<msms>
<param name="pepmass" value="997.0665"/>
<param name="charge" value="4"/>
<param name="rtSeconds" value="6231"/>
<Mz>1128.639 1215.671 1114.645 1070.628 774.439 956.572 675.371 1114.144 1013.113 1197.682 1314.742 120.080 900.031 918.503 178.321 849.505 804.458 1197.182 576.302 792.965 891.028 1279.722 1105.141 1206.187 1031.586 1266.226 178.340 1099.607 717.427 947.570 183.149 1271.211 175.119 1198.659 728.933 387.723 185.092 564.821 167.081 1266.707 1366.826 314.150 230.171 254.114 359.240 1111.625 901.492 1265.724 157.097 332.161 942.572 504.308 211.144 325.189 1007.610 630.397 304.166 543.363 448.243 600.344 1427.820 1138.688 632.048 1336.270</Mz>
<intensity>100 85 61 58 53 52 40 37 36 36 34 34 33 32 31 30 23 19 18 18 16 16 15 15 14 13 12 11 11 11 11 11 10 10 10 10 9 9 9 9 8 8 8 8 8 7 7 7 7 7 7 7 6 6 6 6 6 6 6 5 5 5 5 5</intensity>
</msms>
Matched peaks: y1 (175.119), y3 (359.240), y5 (543.363), y6 (630.397), y7 (717.427), y8 (804.458), y9 (918.503), y10 (1031.586), y11 (1128.639), y11^2 (564.821), y12 (1215.671), y13 (1314.742), y14 (1427.820), b2 (448.243), b3 (576.302), b4 (675.371), b5 (774.439), b8 (1099.607), b9^2 (728.933), b10^2 (792.965), b11^2 (849.505), b12^2 (900.031), b13^2 (956.572), b14^2 (1013.113), b15^2 (1070.628), b16^2 (1114.144), b18^2 (1206.187), b19^2 (1279.722), b20^2 (1336.270), b12-H2O^2 (891.028), b13-H2O^2 (947.570), b16-H2O^2 (1105.141), b18-H2O^2 (1197.182), b19-NH3^2 (1271.211), int(SP-CO) (157.097), int(SP-H2O) (167.081), int(PL-CO) (183.149), int(SP) (185.092), int(PL) (211.144), int(PSF-H2O) (314.150), int(PLN) (325.189), int(PSF) (332.161), immonium F (120.080), whole tag (230.171), b16^2 M+1 (1114.645), b18-H2O^2 M+1 (1197.682)
Match: (+229.16)-SMQVVPLDK(+229.16)QITIIDSPSFIVSPLNSSSALALR
Conf.: 99%
Formula: C173[13C]8H304N42[15N]2O53S; Precursor error: -0.2 ppm; Share of listed intensity explained: 87%; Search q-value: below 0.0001; From protein: Guanine nucleotide-binding protein-like 3 (GNL3, Q9BVP2); Position in protein: 291-323; Organism: Homo sapiens

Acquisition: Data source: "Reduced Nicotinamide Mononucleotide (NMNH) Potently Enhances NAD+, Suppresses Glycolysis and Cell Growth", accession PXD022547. Material from Homo sapiens was analysed. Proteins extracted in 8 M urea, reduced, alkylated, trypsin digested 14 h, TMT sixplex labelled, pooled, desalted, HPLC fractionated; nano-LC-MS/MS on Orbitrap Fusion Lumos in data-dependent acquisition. Recorded for this sample: material: cultured cells. Proteins were proteolysed with trypsin. Instrument and fragmentation method: Orbitrap Fusion Lumos, HCD.